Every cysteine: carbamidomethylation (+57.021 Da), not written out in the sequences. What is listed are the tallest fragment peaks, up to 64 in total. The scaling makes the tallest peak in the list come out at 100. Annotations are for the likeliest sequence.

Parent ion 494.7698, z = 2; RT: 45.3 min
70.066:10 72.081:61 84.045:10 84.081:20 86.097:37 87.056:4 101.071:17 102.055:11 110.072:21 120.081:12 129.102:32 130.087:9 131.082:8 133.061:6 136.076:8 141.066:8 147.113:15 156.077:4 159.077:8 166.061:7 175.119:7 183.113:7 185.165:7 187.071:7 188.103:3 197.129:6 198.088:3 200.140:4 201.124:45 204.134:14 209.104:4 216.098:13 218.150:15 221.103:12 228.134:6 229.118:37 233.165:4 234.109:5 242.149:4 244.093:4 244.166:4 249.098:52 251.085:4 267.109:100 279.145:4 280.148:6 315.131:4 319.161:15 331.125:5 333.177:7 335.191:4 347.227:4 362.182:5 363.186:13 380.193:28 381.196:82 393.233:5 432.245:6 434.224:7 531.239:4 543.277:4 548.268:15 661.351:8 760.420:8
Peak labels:
y1 +K 147.113
y2 +A 218.150
y3 +D 333.177
y4 +T 434.224
y5 +N 548.268
y6 +I 661.351
y7 +V 760.420
b2 +VE 229.118
y1-18 129.102
y1-17 130.087
y2-18 200.140
y4-17^2+ 209.104
y5-17 531.239
a2 201.124
internal-NTD 331.125
imm. V 72.081
imm. E-18 84.045
imm. K-17 84.081
imm. L/I 86.097
imm. N 87.056
imm. E 102.055
Top hit: VEVINTDAK
Confidence in the match: 99%
Not ruled out: none in contention
Formula: C42H73N11O16
Calculated mass: 987.5237 Da
Precursor mass error: +1.4 ppm
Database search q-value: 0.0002
Observed mass: 987.525 Da

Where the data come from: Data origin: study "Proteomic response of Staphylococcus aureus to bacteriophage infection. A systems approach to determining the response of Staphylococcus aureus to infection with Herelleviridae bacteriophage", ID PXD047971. Sampled organism(s): Staphylococcus aureus. Sample details: strain: SA191REV (sequence type 239); material: cells; medium: LB. Enzymatic digestion was performed using trypsin. Acquired on Q Exactive HF.